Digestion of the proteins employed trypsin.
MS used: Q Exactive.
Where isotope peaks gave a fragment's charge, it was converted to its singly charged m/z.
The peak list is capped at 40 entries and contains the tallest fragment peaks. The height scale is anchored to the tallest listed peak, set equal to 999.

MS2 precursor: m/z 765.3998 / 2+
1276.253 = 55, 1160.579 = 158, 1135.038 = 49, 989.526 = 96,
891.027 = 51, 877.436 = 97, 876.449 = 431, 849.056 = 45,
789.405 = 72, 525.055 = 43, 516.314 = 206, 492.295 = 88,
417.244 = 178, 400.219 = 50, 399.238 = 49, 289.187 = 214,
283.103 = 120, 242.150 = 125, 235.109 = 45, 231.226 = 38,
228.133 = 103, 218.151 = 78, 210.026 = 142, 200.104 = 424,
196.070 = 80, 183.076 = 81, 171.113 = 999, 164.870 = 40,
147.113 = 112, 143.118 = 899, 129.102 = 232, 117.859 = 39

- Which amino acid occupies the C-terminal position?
  Residue: lysine (K).

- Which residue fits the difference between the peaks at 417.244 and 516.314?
  The distance between the peaks is 99.070, which fits the residue mass of valine (V), 99.068.

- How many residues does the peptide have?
  16 residues long.

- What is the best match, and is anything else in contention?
  AVAQGNLSSADVQAAK (0.99)

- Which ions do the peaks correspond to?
  171.113: b2, 143.118: a2, 200.104: int AQ, 129.102: y1-H2O, 289.187: y3, 516.314: y5, 417.244: y4, 1160.579: y12, 242.150: b3, 147.113: y1, 228.133: int NL, 989.526: y10, 218.151: y2, 789.405: y8, 400.219: y4-NH3, 399.238: y4-H2O

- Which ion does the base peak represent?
  Assignment for m/z 171.113: b2, i.e. the first 2 residues (AV), charge 1+.

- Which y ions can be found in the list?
  y1, y2, y3, y4, y5, y8, y10 and y12.

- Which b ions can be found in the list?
  b2 and b3.

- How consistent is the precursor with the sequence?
  From the calculated m/z, 765.3995, an error of +0.3 ppm follows.